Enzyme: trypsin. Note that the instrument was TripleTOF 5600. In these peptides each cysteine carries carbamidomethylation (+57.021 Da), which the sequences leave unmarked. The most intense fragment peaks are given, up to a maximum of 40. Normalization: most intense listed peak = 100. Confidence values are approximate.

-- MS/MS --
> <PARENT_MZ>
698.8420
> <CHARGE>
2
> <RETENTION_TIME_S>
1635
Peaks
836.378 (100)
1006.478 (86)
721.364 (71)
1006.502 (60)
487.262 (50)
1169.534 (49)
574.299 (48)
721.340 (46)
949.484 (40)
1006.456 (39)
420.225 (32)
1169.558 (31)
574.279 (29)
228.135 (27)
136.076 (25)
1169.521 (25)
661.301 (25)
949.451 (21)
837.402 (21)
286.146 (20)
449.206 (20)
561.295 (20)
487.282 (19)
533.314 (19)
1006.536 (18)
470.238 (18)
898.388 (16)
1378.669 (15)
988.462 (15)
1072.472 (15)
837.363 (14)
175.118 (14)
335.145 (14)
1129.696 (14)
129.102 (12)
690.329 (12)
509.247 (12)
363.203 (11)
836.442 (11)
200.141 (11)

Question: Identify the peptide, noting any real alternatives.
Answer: GGIYGLDFSPSGAR (0.99)

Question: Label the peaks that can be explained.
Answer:
y1	175.118
y5	487.262
y6	574.299
y7	721.364
y8	836.378
y9	949.484
y10	1006.502
y11	1169.558
b3	228.135
b6	561.295
y3-NH3	286.146
y5-NH3	470.238
a3	200.141
precursor-NH3 2+	690.329
internal YGLD	449.206
immonium Y	136.076

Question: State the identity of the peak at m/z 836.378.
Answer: Identity of m/z 836.378: y8 - the last 8 residues (DFSPSGAR), charge 1+.